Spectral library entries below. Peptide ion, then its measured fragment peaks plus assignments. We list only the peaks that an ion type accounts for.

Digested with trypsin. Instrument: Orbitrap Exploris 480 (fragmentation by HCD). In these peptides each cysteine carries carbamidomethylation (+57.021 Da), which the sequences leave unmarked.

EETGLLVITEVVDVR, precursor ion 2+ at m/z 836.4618
175.119 22 y1
185.165 14 internal LV-CO
213.160 8 internal LV
231.098 12 a2
241.082 8 b2-H2O
259.093 14 b2
272.161 14 internal TGL
274.188 70 y2
342.130 7 b3-H2O
385.245 8 internal TGLL
399.151 29 b4-H2O
417.162 9 b4
502.252 12 a5
512.235 25 b5-H2O
530.246 15 b5
587.352 11 y5
625.320 12 b6-H2O
643.330 11 b6
716.394 14 y6
817.442 52 y7
930.525 100 y8
1029.594 95 y9
1142.678 69 y10
1255.762 8 y11
1312.784 13 y12
1413.832 8 y13
Probability: 0.99